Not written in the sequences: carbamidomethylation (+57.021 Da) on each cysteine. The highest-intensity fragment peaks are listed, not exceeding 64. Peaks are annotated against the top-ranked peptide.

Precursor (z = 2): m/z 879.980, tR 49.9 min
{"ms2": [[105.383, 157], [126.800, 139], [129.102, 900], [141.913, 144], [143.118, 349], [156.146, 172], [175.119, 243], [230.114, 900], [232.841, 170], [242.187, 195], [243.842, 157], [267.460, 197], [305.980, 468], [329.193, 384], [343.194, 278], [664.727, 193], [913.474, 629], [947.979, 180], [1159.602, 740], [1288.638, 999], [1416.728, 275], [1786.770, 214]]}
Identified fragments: 175.12: y1 +R, 329.19: y3 +PG, 913.47: y8, 1159.60: y10 +FV, 1288.64: y11 +E, 1416.73: y12 +K, 230.11: b2 +TQ, 343.19: b3 +L, 242.19: int(LK)
Interpretation: TQLKEFVLNDELPGR
Estimated probability: 90%
Other candidates: none close
Mods: none
Elemental formula: C78H127N21O25
Explained intensity: 57%
Cleavages seen: 7 of 14
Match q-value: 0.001
Source protein: Flavin-containing monooxygenase 1 (FMO1, Q01740)
Residues: 277-291
Taxon: Homo sapiens
Order not shown by the fragments: T1-Q2, F6-V7, L8-L12, P13-G14

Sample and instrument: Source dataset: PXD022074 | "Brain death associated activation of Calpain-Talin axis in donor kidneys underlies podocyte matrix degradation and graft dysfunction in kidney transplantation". Sample: Homo sapiens. Sample details: run type: fraction series; material: kidney cortex biopsy, pooled; fraction: gel slice 13. The proteins had been digested by trypsin. These spectra were measured on Q Exactive HF.